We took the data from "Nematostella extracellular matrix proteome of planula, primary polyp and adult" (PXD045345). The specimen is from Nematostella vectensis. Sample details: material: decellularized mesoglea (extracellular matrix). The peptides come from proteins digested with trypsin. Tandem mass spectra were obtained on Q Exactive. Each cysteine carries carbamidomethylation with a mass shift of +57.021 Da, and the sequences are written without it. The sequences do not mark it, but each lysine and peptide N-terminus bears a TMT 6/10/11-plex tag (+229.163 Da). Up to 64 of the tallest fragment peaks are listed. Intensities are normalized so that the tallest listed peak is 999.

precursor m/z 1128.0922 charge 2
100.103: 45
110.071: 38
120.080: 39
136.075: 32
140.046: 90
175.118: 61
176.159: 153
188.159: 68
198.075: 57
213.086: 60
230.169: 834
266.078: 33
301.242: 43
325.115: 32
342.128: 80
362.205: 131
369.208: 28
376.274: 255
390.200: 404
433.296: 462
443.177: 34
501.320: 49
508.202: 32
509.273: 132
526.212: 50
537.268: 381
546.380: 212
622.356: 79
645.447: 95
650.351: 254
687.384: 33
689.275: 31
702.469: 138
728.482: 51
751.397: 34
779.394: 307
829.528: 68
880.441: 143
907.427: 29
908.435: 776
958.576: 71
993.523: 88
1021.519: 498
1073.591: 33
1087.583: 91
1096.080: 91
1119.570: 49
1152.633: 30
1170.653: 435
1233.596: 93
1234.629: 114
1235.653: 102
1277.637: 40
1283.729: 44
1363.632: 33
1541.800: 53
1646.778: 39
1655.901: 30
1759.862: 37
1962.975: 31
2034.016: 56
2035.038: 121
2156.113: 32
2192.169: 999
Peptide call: CFIEEIPDETM[+15.9949]VIGK (prob. 99%)
Theoretical neutral mass: 2254.1631 Da | Explained intensity: 69% | Bond coverage: 11 of 14 | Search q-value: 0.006 | Source protein: GOLD domain-containing protein (NEMVEDRAFT_v1g171497, A7SK51) | Location: 31-45
Annotated peaks:
- 120.080: F immonium
- 213.086: PD internal
- 230.169: intact tag
- 342.128: PDE internal
- 362.205: a1
- 376.274: y1
- 390.200: b1
- 433.296: y2
- 443.177: PDET internal
- 509.273: a2
- 537.268: b2
- 546.380: y3
- 622.356: a3
- 645.447: y4
- 650.351: b3
- 689.275: PDETM[+15.9949]V internal
- 728.482: y5-64
- 751.397: a4
- 779.394: b4
- 829.528: y6-64
- 880.441: a5
- 908.435: b5
- 958.576: y7-64
- 993.523: a6
- 1021.519: b6
- 1096.080: parent-64^2
- 1119.570: parent-17^2
- 1170.653: y9-64
- 1233.596: b8
- 1283.729: y10-64